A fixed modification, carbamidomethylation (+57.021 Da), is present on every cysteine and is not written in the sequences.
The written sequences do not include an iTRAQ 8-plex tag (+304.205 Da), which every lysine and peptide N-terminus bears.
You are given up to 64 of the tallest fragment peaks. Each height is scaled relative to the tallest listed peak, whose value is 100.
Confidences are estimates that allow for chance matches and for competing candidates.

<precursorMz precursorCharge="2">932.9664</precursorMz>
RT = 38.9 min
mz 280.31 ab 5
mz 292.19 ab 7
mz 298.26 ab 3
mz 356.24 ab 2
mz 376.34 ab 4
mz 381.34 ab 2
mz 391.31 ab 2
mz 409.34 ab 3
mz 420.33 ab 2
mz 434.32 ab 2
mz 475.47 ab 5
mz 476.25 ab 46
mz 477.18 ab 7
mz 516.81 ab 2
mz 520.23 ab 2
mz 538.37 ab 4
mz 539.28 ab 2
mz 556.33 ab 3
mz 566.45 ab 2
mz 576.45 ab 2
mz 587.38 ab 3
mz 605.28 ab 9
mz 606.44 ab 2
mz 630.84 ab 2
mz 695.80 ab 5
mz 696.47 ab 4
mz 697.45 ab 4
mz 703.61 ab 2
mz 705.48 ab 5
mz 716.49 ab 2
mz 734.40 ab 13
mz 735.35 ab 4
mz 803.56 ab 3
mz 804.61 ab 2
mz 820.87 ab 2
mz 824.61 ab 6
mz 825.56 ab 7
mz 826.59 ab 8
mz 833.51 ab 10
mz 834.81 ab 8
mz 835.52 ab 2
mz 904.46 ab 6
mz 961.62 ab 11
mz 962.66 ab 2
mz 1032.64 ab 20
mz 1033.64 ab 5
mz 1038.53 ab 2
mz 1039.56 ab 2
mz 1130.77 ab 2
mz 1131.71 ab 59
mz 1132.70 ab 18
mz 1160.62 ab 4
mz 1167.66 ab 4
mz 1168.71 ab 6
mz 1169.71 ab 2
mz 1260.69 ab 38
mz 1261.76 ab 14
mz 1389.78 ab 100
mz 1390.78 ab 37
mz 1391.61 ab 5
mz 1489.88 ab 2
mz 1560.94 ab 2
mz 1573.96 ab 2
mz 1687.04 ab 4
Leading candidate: AVTEGAQAVEEPSIC (99%)
Mods: only the fixed ones; Error: -0.5 ppm; Bonds covered: 11 of 14; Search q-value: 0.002; Protein match: NADH-ubiquinone oxidoreductase 75 kDa subunit, mitochondrial (Ndufs1, Q66HF1); Observed mass: 1863.918 Da; Order taken from the database: G5-Q7, P12-S13
Ion assignments: 292.19 = y2 | 476.25 = y4 | 605.28 = y5 | 734.40 = y6 | 904.46 = y8 | 1160.62 = y11 | 376.34 = b1 | 475.47 = b2 | 576.45 = b3 | 705.48 = b4 | 961.62 = b7 | 1032.64 = b8 | 1131.71 = b9 | 1260.69 = b10 | 1389.78 = b11 | 1573.96 = b13 | 1687.04 = b14 | 587.38 = y5-H2O | 833.51 = b6 or y7 | 477.18 = y4 isotope | 606.44 = y5 isotope | 735.35 = y6 isotope | 962.66 = b7 isotope | 1033.64 = b8 isotope | 1132.70 = b9 isotope | 1261.76 = b10 isotope

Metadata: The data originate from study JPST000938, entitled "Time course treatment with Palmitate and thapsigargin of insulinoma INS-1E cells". Taxon: Rattus rattus. Recorded for this sample: material: INS-1E insulinoma cells; strain: INS-1E. Protease used: trypsin. Instrument and fragmentation method: LTQ Orbitrap Velos, CID. The fragment scans are low resolution (about ±0.5 m/z).